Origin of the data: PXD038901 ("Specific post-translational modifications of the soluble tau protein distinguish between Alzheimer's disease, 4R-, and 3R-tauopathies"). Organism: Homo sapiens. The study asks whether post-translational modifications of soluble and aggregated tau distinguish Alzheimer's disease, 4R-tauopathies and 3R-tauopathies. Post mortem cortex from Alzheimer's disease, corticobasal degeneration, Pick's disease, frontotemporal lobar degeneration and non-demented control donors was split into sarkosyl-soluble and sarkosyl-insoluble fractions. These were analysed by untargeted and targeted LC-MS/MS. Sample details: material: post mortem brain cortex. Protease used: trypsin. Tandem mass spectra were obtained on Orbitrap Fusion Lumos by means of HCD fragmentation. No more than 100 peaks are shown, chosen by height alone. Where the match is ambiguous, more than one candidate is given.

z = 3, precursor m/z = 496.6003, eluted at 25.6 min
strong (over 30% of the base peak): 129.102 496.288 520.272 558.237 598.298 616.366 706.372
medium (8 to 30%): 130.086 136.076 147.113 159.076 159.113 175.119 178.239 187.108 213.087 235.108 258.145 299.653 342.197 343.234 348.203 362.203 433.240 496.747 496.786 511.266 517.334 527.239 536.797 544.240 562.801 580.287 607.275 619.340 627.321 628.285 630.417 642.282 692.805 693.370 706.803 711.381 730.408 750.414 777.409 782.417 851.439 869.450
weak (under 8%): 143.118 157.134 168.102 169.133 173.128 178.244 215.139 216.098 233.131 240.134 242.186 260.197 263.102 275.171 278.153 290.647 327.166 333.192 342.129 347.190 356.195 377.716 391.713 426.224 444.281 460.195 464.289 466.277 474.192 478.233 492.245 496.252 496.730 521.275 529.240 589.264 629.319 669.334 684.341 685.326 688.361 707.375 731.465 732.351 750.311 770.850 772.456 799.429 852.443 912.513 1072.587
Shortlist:
1) PLHYSIASVSASQK (99%)
Precursor mass error: +0.7 ppm
Explained intensity: 50%
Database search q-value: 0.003
Protein's organism: Homo sapiens
Measured neutral mass: 1486.779 Da
Ions assigned: 520.272: y5 | 129.102: y1-H2O | 706.372: y7 | 598.298: b5 | 851.439: b8-H2O | 147.113: y1 | 619.340: y6 | 777.409: y8 | 362.203: y3 | 433.240: y4 | 869.450: b8 | 693.370: b6-H2O | 130.086: y1-NH3 | 580.287: b5-H2O | 159.113: int. SV-CO | 782.417: b7 | 711.381: b6 | 299.653: b5²⁺ | 348.203: b3 | 136.076: Y immonium | 511.266: b4 | 258.145: y2-NH3 | 187.108: int. SV | 159.076: int. AS | 426.224: b8-H2O²⁺ | 290.647: b5-H2O²⁺ | 688.361: y7-H2O | 521.275: y5 iso1 | 347.190: b6-H2O²⁺ | 707.375: y7 iso1 | 356.195: b6²⁺ | 852.443: b8-H2O iso1 | 216.098: int. SQ | 275.171: y2 | 391.713: b7²⁺